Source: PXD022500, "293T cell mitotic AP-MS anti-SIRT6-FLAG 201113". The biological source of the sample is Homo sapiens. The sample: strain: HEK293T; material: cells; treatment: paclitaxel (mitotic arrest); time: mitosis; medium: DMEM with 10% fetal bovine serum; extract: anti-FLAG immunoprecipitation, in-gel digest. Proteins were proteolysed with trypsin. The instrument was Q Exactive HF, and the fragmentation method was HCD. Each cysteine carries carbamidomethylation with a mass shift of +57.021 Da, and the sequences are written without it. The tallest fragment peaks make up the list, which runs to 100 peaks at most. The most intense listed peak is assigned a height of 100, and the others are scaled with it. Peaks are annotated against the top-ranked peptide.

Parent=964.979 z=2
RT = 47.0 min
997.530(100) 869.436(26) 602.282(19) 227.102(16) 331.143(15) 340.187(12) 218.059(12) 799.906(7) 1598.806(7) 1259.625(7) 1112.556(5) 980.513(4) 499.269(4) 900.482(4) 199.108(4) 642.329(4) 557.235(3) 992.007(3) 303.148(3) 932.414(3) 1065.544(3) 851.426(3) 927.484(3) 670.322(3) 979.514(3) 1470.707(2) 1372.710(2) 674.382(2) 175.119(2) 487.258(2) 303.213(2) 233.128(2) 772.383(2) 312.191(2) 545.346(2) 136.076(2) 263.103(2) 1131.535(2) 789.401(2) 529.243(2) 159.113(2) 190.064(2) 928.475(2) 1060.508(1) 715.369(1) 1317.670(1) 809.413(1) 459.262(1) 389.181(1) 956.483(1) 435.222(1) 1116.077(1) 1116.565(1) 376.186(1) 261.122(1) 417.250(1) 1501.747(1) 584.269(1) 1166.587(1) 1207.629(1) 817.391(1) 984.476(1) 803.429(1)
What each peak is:
190.06,a2
199.11,internal-PE-CO
218.06,b2
227.10,internal-PE
263.10,internal-FD
303.15,a3
303.21,y2
331.14,b3
340.19,internal-LPE
376.19,internal-IFD
487.26,internal-PEIF
499.27,y8++
529.24,a5
545.35,y4
557.24,b5
602.28,internal-PEIFD
642.33,a6
670.32,b6
674.38,y5
789.40,a7
799.91,y13++
803.43,y6
817.39,b7
900.48,y7
932.41,b8
979.51,y8-H2O
980.51,y8-NH3
997.53,y8
1112.56,y9
1259.63,y10
1372.71,y11
1501.75,y12
1598.81,y13
Best hit: CGLPEIFDPPEELERK
P(correct): 99%
Modifications: only the fixed ones
Elemental formula: C85H133N21O28S
Bonds covered: 12 of 15
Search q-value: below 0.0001
Stretches of unproven order: C1-G2, L13-E14, R15-K16